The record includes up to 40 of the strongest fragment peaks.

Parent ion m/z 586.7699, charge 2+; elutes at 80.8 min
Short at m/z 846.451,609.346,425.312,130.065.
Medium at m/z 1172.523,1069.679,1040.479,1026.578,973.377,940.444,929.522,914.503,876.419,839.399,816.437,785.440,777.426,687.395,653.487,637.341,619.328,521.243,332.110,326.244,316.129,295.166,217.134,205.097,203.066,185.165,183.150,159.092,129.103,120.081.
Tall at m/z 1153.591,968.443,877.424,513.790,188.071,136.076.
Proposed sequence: KYMTISDEW (probable, 90%)
Mods: none
Monoisotopic mass: 1171.5220 Da
Explained intensity: 30%
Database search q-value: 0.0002
Source protein: Eukaryotic translation initiation factor 3 subunit B (EIF3B, P55884)
Location: 271-279
Peaks accounted for: 136.076: Imm-Y, 159.092: Imm-W, 205.097: y1, 316.129: y2-H2O, 332.110: internal-SDE, 609.346: a5, 619.328: b5-H2O, 637.341: b5, 839.399: b7, 940.444: a8, 968.443: b8, 1172.523: parent
Another precursor seems to contribute: FPIEVRHYL (2+, m/z 587.33): 295.166: y2, 687.395: y5, 816.437: y6, 929.522: y7, 1026.578: y8

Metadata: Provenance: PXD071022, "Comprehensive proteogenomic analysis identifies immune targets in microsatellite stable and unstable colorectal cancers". The sample comes from Homo sapiens. Protease: none. Spectra were acquired on Orbitrap Ascend.